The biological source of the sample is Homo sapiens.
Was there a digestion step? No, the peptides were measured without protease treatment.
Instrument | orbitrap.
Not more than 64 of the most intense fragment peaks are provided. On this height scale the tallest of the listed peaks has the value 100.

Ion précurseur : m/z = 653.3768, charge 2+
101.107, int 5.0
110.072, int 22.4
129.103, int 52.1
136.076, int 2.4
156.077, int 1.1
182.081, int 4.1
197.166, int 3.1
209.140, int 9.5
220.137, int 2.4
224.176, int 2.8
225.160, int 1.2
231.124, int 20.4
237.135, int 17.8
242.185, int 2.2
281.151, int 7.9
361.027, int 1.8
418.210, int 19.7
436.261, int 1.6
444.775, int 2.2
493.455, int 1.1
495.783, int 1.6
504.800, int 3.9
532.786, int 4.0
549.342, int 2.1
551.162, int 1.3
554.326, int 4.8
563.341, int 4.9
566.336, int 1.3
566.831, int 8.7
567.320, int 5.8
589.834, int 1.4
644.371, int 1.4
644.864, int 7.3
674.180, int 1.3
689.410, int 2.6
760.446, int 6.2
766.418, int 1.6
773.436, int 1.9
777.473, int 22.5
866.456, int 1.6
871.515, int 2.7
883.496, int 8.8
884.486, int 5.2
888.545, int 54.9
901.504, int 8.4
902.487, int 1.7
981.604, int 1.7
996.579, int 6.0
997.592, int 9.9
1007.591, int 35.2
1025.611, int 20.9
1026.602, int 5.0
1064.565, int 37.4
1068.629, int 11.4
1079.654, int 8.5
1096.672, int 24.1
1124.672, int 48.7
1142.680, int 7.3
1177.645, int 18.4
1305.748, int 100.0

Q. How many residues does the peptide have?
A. It has 10 residues.

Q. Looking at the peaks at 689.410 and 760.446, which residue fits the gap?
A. It works out to 71.036, which fits alanine (A) (residue mass 71.037).

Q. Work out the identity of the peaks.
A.
  182.081 y1 +Y
  281.151 y2 +V
  418.210 y3 +H
  773.436 y6 +RAK
  901.504 y7 +Q
  1064.565 y8 +Y
  532.786 y8++
  1177.645 y9 +L
  242.185 b2 +KL
  689.410 b5 +YQR
  760.446 b6 +A
  888.545 b7 +K
  444.775 b7++
  1025.611 b8 +H
  1124.672 b9 +V
  884.486 y7-NH3
  224.176 b2-H2O
  225.160 b2-NH3
  871.515 b7-NH3
  436.261 b7-NH3++
  1007.591 b8-H2O
  554.326 b9-NH3++
  101.107 a1
  1096.672 a9
  644.371 p-H2O++
  644.864 p-NH3++
  1305.748 p
  209.140 int HV-CO
  237.135 int HV
  110.072 imm. H
  136.076 imm. Y

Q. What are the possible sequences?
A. KLYQRAKHVY
How sure: 99%

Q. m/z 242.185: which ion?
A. The peak at m/z 242.185 is the ion b2, which here means the first 2 residues (KL), charge 1+.